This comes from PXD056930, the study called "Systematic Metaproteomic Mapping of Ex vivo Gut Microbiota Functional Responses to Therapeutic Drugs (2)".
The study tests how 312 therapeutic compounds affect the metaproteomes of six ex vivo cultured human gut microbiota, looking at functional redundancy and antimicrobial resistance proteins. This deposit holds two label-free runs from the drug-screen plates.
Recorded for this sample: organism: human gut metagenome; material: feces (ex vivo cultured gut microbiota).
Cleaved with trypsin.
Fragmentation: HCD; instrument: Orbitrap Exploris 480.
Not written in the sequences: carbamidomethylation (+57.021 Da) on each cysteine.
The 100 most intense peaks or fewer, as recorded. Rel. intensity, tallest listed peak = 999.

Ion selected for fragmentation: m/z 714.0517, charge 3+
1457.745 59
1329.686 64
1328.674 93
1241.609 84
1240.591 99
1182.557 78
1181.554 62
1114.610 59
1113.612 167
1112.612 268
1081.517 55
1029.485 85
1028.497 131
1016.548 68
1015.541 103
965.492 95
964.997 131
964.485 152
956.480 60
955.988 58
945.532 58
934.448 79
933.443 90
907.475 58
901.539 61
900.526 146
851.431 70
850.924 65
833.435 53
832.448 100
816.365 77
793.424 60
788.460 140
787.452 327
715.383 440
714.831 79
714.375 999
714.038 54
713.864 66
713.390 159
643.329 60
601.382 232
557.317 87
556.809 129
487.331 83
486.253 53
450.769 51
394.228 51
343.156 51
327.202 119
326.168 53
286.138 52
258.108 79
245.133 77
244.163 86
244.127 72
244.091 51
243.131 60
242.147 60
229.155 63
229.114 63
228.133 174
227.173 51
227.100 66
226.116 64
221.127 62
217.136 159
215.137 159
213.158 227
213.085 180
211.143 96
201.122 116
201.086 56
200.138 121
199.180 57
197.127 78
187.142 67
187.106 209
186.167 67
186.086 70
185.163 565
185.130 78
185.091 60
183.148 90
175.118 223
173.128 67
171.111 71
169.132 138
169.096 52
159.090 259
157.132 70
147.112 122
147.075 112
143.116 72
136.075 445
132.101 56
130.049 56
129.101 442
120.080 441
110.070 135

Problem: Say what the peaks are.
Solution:
175.118,y1+
487.331,y4+
601.382,y5+
787.452,y6+
394.228,y6++
900.526,y7+
450.769,y7++
1015.541,y8+
1112.612,y9+
556.809,y9++
1328.674,y11+
1457.745,y12+
793.424,y13++
850.924,y14++
907.475,y15++
964.485,y16++
643.329,y16+++
213.158,b2+
327.202,b3+
1240.591,b11+
200.138,y3-NH3++
955.988,y16-NH3++
185.163,a2+
326.168,int(PDI)
343.156,int(NLD)
486.253,int(LDKE)
159.090,imm. W
186.167,a2+ M+1
788.460,y6+ M+1
851.431,y14++ M+1
1016.548,y8+ M+1
1113.612,y9+ M+1
1114.610,y9+ M+2
1329.686,y11+ M+1

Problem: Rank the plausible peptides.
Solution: VINLDKESEPDIWNAIKR (prob. 99%)